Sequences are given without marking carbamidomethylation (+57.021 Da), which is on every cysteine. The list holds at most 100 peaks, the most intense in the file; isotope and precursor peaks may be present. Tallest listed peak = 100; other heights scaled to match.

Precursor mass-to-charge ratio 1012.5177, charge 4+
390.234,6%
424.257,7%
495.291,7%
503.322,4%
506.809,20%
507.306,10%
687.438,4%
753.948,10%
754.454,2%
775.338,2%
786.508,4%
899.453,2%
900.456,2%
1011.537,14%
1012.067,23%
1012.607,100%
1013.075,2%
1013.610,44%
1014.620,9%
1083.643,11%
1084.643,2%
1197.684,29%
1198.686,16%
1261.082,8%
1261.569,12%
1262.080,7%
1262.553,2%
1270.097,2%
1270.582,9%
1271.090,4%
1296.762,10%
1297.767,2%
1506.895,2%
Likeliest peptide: LSADDM(+15.99)QGACFTISSLGHIGGTGFTPIVNAPEVAILGVSK
Confidence: toss-up, 60%
Ion assignments:
ion	m/z
y4	390.234
internal-PIVN	424.257
internal-PIVNA	495.291
y5	503.322
y10++	506.809
y10++ isotope	507.306
y7	687.438
y15++	753.948
y15++ isotope	754.454
y8	786.508
y11	1083.643
y11 isotope	1084.643
y12	1197.684
y12 isotope	1198.686
b25-NH3++	1262.553
y13	1296.762
y13 isotope	1297.767
y15	1506.895

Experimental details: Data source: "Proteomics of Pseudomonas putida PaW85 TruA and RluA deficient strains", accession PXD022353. The analysed material came from Pseudomonas putida KT2440. Proteins were digested with trypsin. Spectrometer: LTQ Orbitrap XL.